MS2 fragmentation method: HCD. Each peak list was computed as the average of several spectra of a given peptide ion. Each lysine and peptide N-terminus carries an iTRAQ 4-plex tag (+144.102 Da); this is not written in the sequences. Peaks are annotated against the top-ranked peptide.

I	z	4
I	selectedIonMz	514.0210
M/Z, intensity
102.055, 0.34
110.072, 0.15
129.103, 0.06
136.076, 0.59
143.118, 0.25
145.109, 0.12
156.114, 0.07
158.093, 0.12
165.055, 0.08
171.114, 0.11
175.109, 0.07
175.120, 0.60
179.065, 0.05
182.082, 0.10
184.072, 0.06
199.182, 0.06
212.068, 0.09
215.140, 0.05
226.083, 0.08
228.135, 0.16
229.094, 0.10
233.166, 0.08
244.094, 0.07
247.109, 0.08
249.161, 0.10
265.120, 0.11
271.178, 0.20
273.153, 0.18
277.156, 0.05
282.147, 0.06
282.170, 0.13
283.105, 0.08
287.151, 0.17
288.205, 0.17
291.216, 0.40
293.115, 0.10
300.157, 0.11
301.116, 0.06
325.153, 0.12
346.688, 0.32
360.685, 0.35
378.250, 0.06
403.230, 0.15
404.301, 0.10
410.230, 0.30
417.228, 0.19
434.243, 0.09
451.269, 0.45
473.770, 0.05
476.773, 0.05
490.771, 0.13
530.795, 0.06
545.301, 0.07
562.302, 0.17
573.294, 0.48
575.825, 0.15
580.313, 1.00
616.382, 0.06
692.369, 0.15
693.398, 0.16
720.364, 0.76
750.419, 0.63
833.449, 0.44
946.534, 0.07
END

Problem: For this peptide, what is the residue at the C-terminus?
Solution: Arginine (R)

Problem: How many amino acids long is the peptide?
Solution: Residue count: 15.

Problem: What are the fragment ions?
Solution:
| m/z | ion |
|---|---|
| 102.06 | immonium E |
| 110.07 | immonium H |
| 136.08 | immonium Y |
| 143.12 | GI-CO internal |
| 145.11 | intact tag |
| 158.09 | y1-NH3 |
| 171.11 | GI internal |
| 175.12 | y1 |
| 226.08 | NE-H2O internal |
| 228.14 | LN internal |
| 229.09 | NN internal |
| 244.09 | NE internal |
| 249.16 | YL-CO internal |
| 265.12 | EY-CO internal |
| 271.18 | y2-NH3 |
| 277.16 | YL internal |
| 282.15 | y4-NH3^2 |
| 282.17 | b1 |
| 283.11 | NEG-H2O internal |
| 287.15 | b3^2 |
| 288.21 | y2 |
| 293.12 | EY internal |
| 300.16 | EGI internal |
| 301.12 | NEG internal |
| 360.69 | b4^2 |
| 410.23 | b2 |
| 417.23 | b5^2 |
| 434.24 | y3-NH3 |
| 451.27 | y3 |
| 473.77 | b6^2 |
| 530.80 | b7^2 |
| 545.30 | a3 |
| 562.30 | y4-H2O |
| 573.29 | b3 |
| 580.31 | y4 |
| 692.37 | a4 |
| 693.40 | y5 |
| 720.36 | b4 |
| 750.42 | y6 |
| 833.45 | b5 |
| 946.53 | b6 |

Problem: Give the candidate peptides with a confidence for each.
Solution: HQYFILNNEGIEYLR
P(correct): 0.99

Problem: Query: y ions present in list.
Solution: y1, y2, y3, y4, y5 and y6.

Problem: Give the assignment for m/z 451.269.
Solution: m/z: 451.269 | Ion: y3 | Description: the last 3 residues (YLR), charge 1+

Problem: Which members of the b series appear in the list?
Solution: b1, b2, b3, b4, b5, b6 and b7.